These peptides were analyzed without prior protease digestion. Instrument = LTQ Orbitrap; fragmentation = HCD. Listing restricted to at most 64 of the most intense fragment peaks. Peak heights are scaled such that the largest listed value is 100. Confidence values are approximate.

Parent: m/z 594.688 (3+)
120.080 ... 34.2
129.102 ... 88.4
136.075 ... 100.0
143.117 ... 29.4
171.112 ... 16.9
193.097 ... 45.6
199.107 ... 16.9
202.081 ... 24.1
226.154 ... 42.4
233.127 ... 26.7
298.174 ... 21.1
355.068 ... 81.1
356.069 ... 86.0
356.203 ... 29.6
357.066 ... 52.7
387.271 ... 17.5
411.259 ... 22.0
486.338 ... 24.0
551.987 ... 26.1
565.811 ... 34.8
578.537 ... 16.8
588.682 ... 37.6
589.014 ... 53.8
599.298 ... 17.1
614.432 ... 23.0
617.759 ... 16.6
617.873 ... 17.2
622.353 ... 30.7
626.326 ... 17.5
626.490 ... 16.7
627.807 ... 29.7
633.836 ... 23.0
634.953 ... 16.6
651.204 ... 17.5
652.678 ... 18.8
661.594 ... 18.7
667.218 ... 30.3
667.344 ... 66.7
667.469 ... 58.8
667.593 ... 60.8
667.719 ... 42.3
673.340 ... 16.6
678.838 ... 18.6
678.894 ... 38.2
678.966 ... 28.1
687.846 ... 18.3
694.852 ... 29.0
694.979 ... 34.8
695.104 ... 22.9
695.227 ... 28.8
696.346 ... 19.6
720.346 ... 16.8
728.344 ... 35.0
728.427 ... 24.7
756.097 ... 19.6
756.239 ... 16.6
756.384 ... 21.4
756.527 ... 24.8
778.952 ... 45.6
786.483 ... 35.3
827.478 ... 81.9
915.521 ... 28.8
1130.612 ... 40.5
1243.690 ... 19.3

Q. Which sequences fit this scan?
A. KPTVIISQEGDKVVIR
Estimated probability: 0.99

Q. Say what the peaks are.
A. 387.271 -> y3 | 486.338 -> y4 | 614.432 -> y5 | 786.483 -> y7 | 915.521 -> y8 | 1130.612 -> y10 | 565.811 -> y10++ | 1243.690 -> y11 | 622.353 -> y11++ | 678.894 -> y12++ | 728.427 -> y13++ | 778.952 -> y14++ | 827.478 -> y15++ | 551.987 -> y15+++ | 226.154 -> b2 | 588.682 -> parent-H2O+++ | 589.014 -> parent-NH3+++ | 298.174 -> PTV internal | 411.259 -> PTVI internal